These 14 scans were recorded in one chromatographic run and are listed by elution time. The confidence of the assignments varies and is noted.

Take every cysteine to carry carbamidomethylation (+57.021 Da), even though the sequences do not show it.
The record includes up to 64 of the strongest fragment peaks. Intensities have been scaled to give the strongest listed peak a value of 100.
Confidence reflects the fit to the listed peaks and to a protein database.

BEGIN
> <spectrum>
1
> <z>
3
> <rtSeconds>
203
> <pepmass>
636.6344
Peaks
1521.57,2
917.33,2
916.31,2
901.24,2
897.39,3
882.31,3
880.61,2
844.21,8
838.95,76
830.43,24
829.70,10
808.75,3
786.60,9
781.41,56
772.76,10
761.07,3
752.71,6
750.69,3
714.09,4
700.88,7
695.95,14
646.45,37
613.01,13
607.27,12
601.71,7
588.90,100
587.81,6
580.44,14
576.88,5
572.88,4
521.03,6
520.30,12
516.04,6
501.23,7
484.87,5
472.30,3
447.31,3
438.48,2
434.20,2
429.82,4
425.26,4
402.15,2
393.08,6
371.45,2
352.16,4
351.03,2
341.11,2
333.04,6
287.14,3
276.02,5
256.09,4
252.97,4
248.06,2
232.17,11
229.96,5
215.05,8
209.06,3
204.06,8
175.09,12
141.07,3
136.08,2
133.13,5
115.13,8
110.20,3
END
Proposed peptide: ACDGNVDHAATHITNRR - very high
Modified residues: only the fixed ones; Error: -0.1 ppm; Measured neutral mass: 1906.881 Da; Order not fixed by the main ion series: G4-N5, T11-R16
Matched peaks:
imm H	110.20
y1+	175.09
a2+	204.06
b2+	232.17
y10+++	393.08
y8++	484.87
b5-NH3+	501.23
y9++	520.30
y10++	588.90
y16+++	613.01
y11++	646.45
y12++	695.95
y14-H2O++ or y14-NH3++	772.76
y14++	781.41
y15++	838.95
y7+	897.39

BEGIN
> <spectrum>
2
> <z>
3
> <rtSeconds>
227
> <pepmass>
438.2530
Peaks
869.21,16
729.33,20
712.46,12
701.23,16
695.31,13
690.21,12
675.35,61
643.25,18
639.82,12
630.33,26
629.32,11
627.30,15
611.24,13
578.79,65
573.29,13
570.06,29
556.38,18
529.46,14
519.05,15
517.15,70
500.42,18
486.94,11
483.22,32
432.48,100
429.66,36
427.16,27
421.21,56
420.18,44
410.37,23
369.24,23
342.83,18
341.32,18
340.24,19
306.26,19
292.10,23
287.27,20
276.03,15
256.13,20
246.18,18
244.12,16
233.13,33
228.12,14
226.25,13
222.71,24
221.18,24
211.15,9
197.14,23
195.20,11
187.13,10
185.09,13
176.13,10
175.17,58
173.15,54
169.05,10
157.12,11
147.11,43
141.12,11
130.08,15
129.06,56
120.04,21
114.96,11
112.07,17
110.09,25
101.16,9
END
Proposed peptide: RVINQEELRR - very high
Modified residues: none; Error: +0.0 ppm; Measured neutral mass: 1311.737 Da; Order not fixed by the main ion series: E7-R9
Matched peaks:
a1+	129.06
y1+	175.17
b3++	185.09
a2+	228.12
b2+	256.13
y4++	287.27
b5++	306.26
b3+	369.24
precursor-H2O+++	432.48
b4+	483.22
y8++	529.46
b9++ or y9-H2O++	570.06
y4+	573.29
y9++	578.79
b5+	611.24

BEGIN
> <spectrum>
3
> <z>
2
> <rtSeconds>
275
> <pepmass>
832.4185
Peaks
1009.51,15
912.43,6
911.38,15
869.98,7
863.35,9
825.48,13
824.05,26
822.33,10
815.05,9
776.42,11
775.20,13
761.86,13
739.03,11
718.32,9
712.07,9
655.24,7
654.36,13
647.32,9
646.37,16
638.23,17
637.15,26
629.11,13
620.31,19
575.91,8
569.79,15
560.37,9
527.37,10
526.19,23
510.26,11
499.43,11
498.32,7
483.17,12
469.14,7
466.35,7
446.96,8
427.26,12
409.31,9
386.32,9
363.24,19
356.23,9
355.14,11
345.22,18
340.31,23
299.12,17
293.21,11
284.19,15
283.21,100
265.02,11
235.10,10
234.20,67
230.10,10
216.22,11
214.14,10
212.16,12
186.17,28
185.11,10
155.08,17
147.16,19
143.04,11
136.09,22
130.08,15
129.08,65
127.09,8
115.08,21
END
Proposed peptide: AASSGPGKPSGLQYESK - very high
Modified residues: none; Error: +0.7 ppm; Measured neutral mass: 1662.822 Da; Order not fixed by the main ion series: S4-P9, S10-L12
Matched peaks:
a2+	115.08
y1-H2O+	129.08
imm Y	136.09
b2+	143.04
y1+	147.16
b3-H2O+	212.16
y2-H2O+	216.22
b3+	230.10
y2+	234.20
b4-H2O+	299.12
y3-H2O+	345.22
y3+	363.24
b7-H2O+	510.26
y4+	526.19
y4+ 13C	527.37
y5+	654.36
y5+ 13C	655.24
b10-H2O+	822.33
y8+	911.38
y8+ 13C	912.43

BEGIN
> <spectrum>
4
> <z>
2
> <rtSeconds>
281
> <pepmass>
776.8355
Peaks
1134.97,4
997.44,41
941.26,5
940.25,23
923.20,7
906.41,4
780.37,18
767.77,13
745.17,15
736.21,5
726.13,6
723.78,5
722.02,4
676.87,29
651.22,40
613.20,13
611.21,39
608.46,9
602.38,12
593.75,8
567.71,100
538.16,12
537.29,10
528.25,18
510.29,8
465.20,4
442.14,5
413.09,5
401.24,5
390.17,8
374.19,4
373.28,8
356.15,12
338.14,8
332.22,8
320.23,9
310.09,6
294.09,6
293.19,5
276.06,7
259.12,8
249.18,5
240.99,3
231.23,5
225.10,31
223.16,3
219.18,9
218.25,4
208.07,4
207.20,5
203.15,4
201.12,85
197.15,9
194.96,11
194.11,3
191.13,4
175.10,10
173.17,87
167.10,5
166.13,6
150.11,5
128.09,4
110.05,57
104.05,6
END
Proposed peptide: TVMSHGCENFNTR - very high
Modified residues: only the fixed ones; Error: +0.4 ppm; Measured neutral mass: 1551.656 Da; Order not fixed by the main ion series: T1-V2
Matched peaks:
imm M	104.05
imm H	110.05
a2+	173.17
y1+	175.10
b2+	201.12
y2-NH3+	259.12
y2+	276.06
b3+	332.22
y3+	390.17
b4-H2O+	401.24
a5+	528.25
y4+	537.29
b5-H2O+	538.16
y9++	567.71
y10-H2O++	602.38
y10++	611.21
b6+	613.20
y5+	651.22
y11++	676.87
precursor-H2O++	767.77
y6+	780.37
y7+	940.25
y7+ 13C	941.26
y8+	997.44

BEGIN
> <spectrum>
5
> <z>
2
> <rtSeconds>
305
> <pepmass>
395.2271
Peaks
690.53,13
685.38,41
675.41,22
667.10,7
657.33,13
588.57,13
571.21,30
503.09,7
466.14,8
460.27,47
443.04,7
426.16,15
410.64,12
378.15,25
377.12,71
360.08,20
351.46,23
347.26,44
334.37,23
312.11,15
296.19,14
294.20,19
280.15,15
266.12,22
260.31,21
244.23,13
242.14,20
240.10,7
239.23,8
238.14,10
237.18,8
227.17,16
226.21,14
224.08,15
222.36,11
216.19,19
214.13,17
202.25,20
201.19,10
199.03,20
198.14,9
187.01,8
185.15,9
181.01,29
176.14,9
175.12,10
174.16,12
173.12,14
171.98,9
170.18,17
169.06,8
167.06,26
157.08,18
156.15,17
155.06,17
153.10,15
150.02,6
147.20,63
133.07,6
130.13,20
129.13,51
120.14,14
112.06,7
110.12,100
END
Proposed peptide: NSQLSLK - moderate; else NSQISIK - very low
Leucine and isoleucine cannot be told apart here.
Measured neutral mass: 788.440 Da
Matched peaks for the leading candidate:
y1-H2O+	129.13
y1+	147.20
b2-NH3+	185.15
b2+	202.25
y2+	260.31
b3-H2O+	312.11
y3+	347.26
y4+	460.27
y5+	588.57
y6+	675.41

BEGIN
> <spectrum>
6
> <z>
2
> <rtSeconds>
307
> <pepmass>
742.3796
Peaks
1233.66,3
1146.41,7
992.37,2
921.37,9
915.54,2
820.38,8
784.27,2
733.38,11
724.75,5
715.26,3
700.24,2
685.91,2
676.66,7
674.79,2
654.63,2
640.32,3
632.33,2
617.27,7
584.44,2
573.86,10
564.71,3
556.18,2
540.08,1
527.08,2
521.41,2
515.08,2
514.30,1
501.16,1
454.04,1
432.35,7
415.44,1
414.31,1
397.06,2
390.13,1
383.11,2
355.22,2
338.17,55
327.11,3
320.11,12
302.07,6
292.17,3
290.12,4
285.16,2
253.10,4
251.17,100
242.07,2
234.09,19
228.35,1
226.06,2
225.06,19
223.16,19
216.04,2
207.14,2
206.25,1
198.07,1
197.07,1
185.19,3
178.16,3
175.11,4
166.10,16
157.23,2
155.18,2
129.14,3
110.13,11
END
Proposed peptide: LHSPGATSTAELGSR - very high
Modified residues: none; Error: +1.3 ppm; Measured neutral mass: 1482.745 Da; Order not fixed by the main ion series: P4-A6, S8-T9, A10-E11, L12-S14
Matched peaks:
imm H	110.13
y1-H2O+	157.23
y1+	175.11
a2+	223.16
b2-NH3+	234.09
b2+	251.17
y3-NH3+	302.07
b3-H2O+	320.11
b3+	338.17
y4+	432.35
y12++	573.86
y13++	617.27
y6+	632.33
y14++	685.91
y8+	820.38
y9+	921.37
y13+	1233.66

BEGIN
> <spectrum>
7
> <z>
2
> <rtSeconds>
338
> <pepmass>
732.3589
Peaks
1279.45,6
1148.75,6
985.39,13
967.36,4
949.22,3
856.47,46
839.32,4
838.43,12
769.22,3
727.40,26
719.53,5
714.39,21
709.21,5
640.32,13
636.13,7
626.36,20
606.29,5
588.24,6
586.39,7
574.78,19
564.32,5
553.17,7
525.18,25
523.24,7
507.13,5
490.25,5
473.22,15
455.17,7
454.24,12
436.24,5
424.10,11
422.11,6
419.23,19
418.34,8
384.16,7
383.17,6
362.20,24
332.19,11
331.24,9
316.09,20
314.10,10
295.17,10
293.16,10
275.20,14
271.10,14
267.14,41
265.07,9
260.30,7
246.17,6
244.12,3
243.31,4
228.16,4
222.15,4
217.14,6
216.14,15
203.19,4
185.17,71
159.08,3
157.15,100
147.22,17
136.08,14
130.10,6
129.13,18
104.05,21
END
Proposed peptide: AIMYEETTYSKK - very high
Modified residues: none; Error: +1.3 ppm; Measured neutral mass: 1462.703 Da; Order not fixed by the main ion series: A1-I2
Matched peaks:
imm M	104.05
y1-H2O+	129.13
imm Y	136.08
y1+	147.22
a2+	157.15
b2+	185.17
y2+	275.20
b3+	316.09
y3+	362.20
y4+	525.18
y9++	574.78
y5+	626.36
y10++	640.32
y6+	727.40
b7+ or y7-H2O+	838.43
y7+	856.47
y8+	985.39
y10+	1279.45

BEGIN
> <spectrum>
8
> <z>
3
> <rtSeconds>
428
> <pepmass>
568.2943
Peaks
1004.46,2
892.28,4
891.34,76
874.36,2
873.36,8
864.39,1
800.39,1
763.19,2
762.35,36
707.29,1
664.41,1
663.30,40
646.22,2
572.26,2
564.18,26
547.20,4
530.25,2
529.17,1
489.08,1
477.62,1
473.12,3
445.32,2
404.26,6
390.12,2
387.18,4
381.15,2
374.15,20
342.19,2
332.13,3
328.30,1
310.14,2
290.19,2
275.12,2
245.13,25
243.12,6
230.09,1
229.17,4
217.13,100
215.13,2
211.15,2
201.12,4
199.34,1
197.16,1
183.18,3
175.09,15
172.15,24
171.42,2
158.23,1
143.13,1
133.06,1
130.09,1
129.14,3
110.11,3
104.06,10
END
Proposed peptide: SVIIGVIEGGDVMEER - high
Modified residues: none; Error: +0.2 ppm; Measured neutral mass: 1701.861 Da; Order not fixed by the main ion series: S1-D11
Matched peaks:
imm M	104.06
y1+	175.09
y3++	217.13
y5++	332.13
y4-NH3+	547.20
y4+	564.18
y5+	663.30
y5+ 13C	664.41
y9-NH3+	1004.46

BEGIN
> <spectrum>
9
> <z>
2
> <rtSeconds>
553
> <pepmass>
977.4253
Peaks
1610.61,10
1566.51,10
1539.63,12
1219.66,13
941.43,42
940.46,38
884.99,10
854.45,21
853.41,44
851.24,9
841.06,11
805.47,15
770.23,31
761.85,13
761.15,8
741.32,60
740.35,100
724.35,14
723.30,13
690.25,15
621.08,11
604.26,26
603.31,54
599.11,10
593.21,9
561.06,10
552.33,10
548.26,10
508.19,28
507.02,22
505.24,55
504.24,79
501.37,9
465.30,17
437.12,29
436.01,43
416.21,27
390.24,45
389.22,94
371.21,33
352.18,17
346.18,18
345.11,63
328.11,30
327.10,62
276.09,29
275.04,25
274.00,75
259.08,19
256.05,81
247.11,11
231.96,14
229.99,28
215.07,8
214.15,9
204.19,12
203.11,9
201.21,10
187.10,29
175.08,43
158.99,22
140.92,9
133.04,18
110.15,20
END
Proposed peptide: ADSAACCDYSLHVDITR - very high
Modified residues: only the fixed ones; Error: +0.2 ppm; Measured neutral mass: 1952.836 Da; Order not fixed by the main ion series: A1-D2, C7-D8
Matched peaks:
imm H	110.15
a2+	158.99
y1+	175.08
b2+	187.10
b3-H2O+	256.05
y2-NH3+	259.08
b3+	274.00
y2+	276.09
b4-H2O+	327.10
b4+	345.11
y3-H2O+	371.21
y3+	389.22
b5+	416.21
y4+	504.24
a6+	548.26
y9++	552.33
y5+	603.31
y5+ 13C	604.26
y11++	690.25
y6-NH3+	723.30
y6+	740.35
y6+ 13C	741.32
y12++	770.23
y13++	805.47
y14++	841.06
b8+	851.24
y7+	853.41
y7+ 13C	854.45
y8+	940.46

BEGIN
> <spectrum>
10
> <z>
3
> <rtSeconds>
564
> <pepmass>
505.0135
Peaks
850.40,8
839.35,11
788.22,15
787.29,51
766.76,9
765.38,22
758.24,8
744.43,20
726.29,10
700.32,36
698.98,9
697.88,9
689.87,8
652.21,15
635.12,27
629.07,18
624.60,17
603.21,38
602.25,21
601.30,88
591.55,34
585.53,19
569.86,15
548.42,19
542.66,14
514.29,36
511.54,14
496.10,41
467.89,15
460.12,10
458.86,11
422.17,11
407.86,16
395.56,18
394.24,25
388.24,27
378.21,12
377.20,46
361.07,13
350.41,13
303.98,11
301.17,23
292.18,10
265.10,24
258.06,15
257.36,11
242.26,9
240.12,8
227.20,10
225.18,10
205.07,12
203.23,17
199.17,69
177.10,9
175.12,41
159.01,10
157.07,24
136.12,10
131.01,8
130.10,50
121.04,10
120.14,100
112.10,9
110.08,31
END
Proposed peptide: unidentified
Measured neutral mass: 1512.019 Da

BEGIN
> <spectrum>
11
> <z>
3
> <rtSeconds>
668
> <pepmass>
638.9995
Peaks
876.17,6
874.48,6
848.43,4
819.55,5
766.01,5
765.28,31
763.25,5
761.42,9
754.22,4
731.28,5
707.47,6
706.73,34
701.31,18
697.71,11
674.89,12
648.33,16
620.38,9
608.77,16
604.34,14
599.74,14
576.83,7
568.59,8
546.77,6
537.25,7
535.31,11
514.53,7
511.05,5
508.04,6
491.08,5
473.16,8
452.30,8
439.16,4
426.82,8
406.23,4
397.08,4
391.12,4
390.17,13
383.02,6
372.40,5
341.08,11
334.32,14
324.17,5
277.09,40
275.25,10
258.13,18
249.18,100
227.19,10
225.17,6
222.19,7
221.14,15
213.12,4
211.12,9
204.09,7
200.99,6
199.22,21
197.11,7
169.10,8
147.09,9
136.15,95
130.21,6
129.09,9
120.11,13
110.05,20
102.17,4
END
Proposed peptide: YLILPVHSNIPMM[Oxidation]DQK - high; else YLILPVHSNIPM[Oxidation]MDQK - very low
Same sequence; the site is what is uncertain.
Modified residues: oxidation on M13; Error: +1.2 ppm; Measured neutral mass: 1913.977 Da; Order not fixed by the main ion series: Y1-L2, P5-V6, H7-I10, P11-M12, M13-D14
Matched peaks for the leading candidate:
imm H	110.05
y1-H2O+	129.09
imm Y	136.15
y1+	147.09
a2+	249.18
y2-NH3+	258.13
y2+	275.25
b2+	277.09
y3+ or b3+	390.17
y4+	537.25
y10-H2O++	599.74
y10++	608.77
y12++	706.73
y6+	765.28

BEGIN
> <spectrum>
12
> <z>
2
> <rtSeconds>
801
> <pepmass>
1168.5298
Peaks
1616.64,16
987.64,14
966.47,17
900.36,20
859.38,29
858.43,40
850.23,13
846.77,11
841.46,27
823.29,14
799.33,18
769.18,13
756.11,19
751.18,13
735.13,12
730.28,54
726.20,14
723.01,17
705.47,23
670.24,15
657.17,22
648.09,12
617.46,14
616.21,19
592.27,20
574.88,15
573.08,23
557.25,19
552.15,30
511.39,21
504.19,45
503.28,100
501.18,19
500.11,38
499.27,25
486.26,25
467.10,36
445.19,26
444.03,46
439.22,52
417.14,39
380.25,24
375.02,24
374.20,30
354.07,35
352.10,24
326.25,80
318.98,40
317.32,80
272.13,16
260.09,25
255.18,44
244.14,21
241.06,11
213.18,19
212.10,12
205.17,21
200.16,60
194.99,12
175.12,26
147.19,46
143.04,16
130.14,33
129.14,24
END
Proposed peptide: AAGMNM[Oxidation]EEEEELQQNLWGLK - moderate; else AAGM[Oxidation]NMEEEEELQQNLWGLK - very low
Same sequence; the site is what is uncertain.
Measured neutral mass: 2335.045 Da
Matched peaks for the leading candidate:
y1-H2O+	129.14
b2+	143.04
y1+	147.19
b3+	200.16
y2+	260.09
y3+	317.32
a5+	417.14
y4-NH3+	486.26
y4+	503.28
y4+ 13C	504.19
b6+	592.27
y5+	616.21
y6+	730.28
y7-NH3+	841.46
b8+	850.23
y7+	858.43

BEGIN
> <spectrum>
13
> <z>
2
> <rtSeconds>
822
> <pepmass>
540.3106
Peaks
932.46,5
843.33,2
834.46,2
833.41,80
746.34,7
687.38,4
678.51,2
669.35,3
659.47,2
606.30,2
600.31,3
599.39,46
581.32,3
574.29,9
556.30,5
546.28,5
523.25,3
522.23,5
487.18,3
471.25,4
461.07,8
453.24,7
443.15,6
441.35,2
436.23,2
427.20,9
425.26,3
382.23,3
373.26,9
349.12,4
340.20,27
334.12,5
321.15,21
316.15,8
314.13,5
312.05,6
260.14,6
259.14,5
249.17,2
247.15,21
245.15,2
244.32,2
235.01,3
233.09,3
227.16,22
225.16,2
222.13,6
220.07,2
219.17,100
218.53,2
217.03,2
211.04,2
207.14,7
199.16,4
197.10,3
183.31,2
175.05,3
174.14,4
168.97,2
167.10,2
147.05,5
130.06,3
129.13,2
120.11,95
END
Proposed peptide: FVSFPEILK - very high
Modified residues: none; Error: +0.3 ppm; Measured neutral mass: 1078.607 Da; Order not fixed by the main ion series: P5-E6
Matched peaks:
y1-H2O+	129.13
y1-NH3+	130.06
y1+	147.05
a2+	219.17
b2+	247.15
y2+	260.14
b3-H2O+	316.15
b3+	334.12
y3+	373.26
a4+	453.24
y5-H2O+	581.32
y5+	599.39
y5+ 13C	600.31
y6+	746.34
y7+	833.41
y7+ 13C	834.46
y8+	932.46

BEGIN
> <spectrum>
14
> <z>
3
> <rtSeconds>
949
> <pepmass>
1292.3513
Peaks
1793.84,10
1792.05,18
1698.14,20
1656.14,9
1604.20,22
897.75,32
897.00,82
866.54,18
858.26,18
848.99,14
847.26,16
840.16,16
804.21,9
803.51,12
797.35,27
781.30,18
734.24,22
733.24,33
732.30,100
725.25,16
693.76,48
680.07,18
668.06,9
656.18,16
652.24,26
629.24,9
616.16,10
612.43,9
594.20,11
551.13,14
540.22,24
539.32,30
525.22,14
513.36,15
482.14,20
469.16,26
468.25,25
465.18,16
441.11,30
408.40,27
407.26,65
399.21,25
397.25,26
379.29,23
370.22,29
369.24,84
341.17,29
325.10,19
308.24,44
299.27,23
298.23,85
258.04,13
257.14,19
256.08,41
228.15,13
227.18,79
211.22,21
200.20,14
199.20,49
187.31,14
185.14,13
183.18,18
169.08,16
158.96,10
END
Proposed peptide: LIAALSTPSQQVQESVASCLPPLVPAIKEDAGGMIQR - low
Measured neutral mass: 3874.032 Da
Matched peaks:
a2+	199.20
b2+	227.18
b3+	298.23
a4+	341.17
b4+	369.24
b4+ 13C	370.22
y3-NH3+	399.21
b5+	482.14
y13++	693.76
y7+	732.30
y7+ 13C	733.24
y8+	847.26
b33-H2O++	1656.14
y17+	1792.05

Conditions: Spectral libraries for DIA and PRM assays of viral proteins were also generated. The proteins underwent trypsin digestion. Data acquired on Orbitrap Fusion Lumos. The fragment scans are low resolution (about ±0.5 m/z).